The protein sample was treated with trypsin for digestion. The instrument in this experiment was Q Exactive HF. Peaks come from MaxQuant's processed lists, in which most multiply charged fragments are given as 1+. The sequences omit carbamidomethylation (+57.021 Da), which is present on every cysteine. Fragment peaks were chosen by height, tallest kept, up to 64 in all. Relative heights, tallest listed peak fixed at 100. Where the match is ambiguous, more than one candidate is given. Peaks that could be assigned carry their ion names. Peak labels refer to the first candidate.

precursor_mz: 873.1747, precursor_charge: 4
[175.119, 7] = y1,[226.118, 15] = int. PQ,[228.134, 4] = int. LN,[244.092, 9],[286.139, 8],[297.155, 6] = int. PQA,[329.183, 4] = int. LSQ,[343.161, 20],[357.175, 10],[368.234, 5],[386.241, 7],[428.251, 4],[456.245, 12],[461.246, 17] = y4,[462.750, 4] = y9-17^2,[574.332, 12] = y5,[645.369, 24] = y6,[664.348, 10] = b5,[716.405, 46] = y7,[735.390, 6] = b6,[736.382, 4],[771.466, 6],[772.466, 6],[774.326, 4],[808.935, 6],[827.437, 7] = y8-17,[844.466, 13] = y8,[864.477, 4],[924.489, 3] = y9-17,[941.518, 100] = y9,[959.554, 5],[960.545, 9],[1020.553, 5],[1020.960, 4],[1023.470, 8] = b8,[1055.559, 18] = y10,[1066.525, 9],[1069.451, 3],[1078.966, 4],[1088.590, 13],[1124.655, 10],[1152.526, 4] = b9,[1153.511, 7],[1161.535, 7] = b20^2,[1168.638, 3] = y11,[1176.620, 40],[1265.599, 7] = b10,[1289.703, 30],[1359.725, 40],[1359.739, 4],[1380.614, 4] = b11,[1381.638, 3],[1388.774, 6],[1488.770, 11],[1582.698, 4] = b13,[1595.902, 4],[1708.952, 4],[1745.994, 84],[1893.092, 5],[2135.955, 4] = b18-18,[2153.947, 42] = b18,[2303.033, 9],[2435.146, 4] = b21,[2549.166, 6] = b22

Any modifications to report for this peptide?
Nope.

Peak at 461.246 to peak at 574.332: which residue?
That is a gap of 113.086, so it matches leucine or isoleucine (L/I) (residue mass 113.084).

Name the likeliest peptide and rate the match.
{"KIYCVACQELDSDVDKDNPALNPQAALSQAR": "99%"}

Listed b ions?
b5, b6, b8, b9, b10, b11, b13, b18, b20, b21 and b22.

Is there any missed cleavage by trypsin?
2 missed, following K1 and K16.

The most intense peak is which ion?
Peak m/z 941.518 -> y9: the last 9 residues (PQAALSQAR), charge 1+.

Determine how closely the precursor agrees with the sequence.
The error is +0.9 ppm relative to the theoretical m/z of 873.1739.